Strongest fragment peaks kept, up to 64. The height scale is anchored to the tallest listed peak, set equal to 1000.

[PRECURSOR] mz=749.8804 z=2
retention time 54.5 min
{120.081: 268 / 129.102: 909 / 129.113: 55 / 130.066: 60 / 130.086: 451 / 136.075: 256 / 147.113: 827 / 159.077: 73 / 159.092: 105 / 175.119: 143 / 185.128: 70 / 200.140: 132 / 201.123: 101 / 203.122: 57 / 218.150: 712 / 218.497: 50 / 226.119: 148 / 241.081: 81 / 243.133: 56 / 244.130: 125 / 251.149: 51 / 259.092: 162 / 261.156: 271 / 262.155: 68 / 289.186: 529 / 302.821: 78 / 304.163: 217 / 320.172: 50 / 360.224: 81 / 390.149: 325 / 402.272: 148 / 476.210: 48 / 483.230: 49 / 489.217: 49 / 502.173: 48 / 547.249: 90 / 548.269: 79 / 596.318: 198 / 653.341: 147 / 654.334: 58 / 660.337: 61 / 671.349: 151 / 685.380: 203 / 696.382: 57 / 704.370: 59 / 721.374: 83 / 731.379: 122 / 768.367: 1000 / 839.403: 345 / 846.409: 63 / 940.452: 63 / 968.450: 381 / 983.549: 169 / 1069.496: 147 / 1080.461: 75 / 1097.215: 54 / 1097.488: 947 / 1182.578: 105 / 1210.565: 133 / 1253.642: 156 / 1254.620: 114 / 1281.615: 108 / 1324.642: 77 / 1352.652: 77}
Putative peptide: RYYLGN(+0.98)AEEIAAK
Confidence: very strong, 99%
Also possible: none
Mods: deamidation on N6
Monoisotopic mass: 1497.7464 Da
Matched intensity: 70%
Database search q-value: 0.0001
Source protein: 2,3-bisphosphoglycerate-dependent phosphoglycerate mutase (gpmA, B4EST0)
Protein positions: 227-239
Organism: Proteus mirabilis
Measured neutral mass: 1497.746 Da
Order taken from the database: R1-Y2
Marked peaks:
* 129.10 = y1-H2O
* 129.11 = a1
* 130.09 = y1-NH3
* 136.08 = imm(Y)
* 147.11 = y1
* 185.13 = int(IA)
* 200.14 = y2-H2O
* 201.12 = y2-NH3
* 218.15 = y2
* 241.08 = int(EE-H2O)
* 243.13 = int(EI)
* 259.09 = int(EE)
* 289.19 = y3
* 320.17 = b2
* 402.27 = y4
* 476.21 = b8-NH3++
* 483.23 = b3
* 596.32 = b4
* 653.34 = b5
* 768.37 = b6
* 839.40 = b7
* 846.41 = y8
* 940.45 = a8
* 968.45 = b8
* 1069.50 = a9
* 1080.46 = b9-NH3
* 1097.49 = b9
* 1182.58 = a10
* 1210.57 = b10
* 1281.62 = b11
* 1324.64 = y12-H2O
* 1352.65 = b12

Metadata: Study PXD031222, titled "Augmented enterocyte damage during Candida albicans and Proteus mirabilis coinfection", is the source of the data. Species in the dataset: Candida albicans and Proteus mirabilis HI4320. Recorded for this sample: strain: HI4320; medium: KBM cell culture medium; treatment: none (unconditioned medium); time: 5 h. Digested with trypsin. Spectra from Q Exactive HF.